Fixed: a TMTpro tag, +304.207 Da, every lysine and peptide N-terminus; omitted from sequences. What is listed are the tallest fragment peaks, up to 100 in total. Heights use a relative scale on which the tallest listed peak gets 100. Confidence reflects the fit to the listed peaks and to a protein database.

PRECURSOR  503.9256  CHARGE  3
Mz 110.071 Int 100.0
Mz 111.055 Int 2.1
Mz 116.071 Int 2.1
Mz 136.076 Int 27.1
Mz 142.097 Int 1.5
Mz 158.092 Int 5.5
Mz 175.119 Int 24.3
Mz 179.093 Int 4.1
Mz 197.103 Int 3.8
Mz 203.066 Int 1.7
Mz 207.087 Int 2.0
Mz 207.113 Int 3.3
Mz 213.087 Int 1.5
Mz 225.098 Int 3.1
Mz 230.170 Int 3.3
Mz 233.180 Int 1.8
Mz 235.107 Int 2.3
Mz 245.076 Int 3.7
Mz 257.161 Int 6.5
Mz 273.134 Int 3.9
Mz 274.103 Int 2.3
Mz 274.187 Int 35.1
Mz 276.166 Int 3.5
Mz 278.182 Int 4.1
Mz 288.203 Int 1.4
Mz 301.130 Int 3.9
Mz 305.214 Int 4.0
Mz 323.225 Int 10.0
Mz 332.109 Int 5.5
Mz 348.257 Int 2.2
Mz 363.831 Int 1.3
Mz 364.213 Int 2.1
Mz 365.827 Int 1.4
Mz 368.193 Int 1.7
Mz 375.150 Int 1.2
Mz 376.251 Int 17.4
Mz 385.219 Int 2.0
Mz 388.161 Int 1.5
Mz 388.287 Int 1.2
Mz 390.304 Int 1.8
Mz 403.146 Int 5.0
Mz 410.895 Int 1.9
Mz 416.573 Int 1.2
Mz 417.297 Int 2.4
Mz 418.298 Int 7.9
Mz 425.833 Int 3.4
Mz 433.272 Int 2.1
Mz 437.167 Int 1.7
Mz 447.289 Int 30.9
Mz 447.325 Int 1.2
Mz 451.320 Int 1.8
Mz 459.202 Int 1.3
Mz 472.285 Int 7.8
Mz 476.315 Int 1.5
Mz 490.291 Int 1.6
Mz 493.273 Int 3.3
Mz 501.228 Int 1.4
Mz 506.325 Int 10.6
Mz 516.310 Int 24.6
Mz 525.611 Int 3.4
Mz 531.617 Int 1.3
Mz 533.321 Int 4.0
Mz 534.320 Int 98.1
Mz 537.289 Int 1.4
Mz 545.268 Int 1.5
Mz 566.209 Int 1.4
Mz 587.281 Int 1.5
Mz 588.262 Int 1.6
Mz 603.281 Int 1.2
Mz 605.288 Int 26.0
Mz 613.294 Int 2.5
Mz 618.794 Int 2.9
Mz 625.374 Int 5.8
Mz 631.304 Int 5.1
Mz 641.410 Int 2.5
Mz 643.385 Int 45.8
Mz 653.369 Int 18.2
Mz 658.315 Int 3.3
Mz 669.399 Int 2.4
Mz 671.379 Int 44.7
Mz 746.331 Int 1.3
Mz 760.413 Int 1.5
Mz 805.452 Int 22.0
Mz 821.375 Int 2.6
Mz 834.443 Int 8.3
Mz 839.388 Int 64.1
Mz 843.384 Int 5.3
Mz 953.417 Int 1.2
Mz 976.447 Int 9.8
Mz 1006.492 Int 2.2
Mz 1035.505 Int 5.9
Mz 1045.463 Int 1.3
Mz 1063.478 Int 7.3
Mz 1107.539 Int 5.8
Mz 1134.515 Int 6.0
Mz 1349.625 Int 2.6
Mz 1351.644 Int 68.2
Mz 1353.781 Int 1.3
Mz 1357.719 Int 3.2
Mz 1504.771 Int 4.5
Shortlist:
1. AASHYASDEVR: almost certain
Modifications: only the fixed ones | Molecular formula: C58[13C]7H101N17[15N]2O22 | Calculated mass: 1508.7544 Da | Matched intensity: 75% | Bond coverage: 9 of 10 | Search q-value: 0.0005 | Neutral mass: 1508.755 Da | Cleavage: one end was not made by the enzyme
Peaks accounted for:
175.119: y1
274.187: y2
605.288: y5
839.388: y7
976.447: y8
1063.478: y9
1134.515: y10
376.251: b1
447.289: b2
534.320: b3
671.379: b4
834.443: b5
1107.539: b8
618.794: b9^2+
158.092: y1-17
257.161: y2-17
385.219: y3-18
501.228: y4-17
587.281: y5-18
588.262: y5-17
658.315: y6-18
821.375: y7-18
1045.463: y9-18
516.310: b3-18
653.369: b4-18
545.268: b8-18^2+
348.257: a1
506.325: a3
643.385: a4
197.103: SH-28 internal
203.066: SD internal
207.087: SH-18 internal
207.113: YA-28 internal
225.098: SH internal
235.107: YA internal
245.076: DE internal
273.134: HY-28 internal
274.103: ASD internal
301.130: HY internal
332.109: SDE internal
388.161: SHY internal
403.146: ASDE internal
437.167: YASD internal
459.202: ASHY internal
110.071: Imm-H
136.076: Imm-Y
305.214: whole tag

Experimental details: organism=Mus musculus. The sample: strain: C57BL/6J; genotype: wild type; mixed in run: ages 6, 15, 24 and 30 months. Digestion: trypsin. Instrument of acquisition: Orbitrap Fusion Lumos.